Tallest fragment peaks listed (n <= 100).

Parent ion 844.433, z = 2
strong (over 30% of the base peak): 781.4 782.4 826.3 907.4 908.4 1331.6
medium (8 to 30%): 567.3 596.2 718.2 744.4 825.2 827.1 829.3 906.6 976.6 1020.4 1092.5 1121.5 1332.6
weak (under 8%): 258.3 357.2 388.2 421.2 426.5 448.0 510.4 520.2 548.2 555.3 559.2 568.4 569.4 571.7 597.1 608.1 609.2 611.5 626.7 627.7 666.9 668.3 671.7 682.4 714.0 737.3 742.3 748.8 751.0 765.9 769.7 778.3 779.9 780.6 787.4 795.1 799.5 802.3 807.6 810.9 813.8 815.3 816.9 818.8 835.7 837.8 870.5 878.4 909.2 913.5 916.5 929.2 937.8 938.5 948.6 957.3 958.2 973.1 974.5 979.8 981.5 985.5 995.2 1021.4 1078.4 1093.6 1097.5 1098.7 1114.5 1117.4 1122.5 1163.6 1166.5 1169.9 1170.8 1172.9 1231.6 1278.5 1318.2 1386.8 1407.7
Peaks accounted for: 596.2 [y5], 907.4 [y8], 1020.4 [y9], 1121.5 [y10], 1331.6 [y12], 357.2 [b3], 567.3 [b5], 668.3 [b6], 781.4 [b7], 878.4 [b8], 1092.5 [b10], 1163.6 [b11], 1407.7 [b13], 568.4 [b5 isotope], 597.1 [y5 isotope], 782.4 [b7 isotope], 908.4 [y8 isotope], 1021.4 [y9 isotope], 1093.6 [b10 isotope], 1122.5 [y10 isotope], 1332.6 [y12 isotope]
Proposed sequence: WAVPITLPTLADEDF [0.99]
Elemental formula: C80H118N16O24; Explained intensity: 51%; Organism: Ceratopteris richardii; Order taken from the database: W1-V3, P4-I5, T9-L10, D12-E13, D14-F15

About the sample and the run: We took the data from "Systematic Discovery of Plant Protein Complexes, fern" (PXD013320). Organism: Ceratopteris richardii. The sample: run type: fraction series; material: frond extract; extract: native extract, size exclusion chromatography. Digestion: trypsin. Spectra from Orbitrap Fusion. Fragment masses are of low resolution, good to about 0.5 m/z.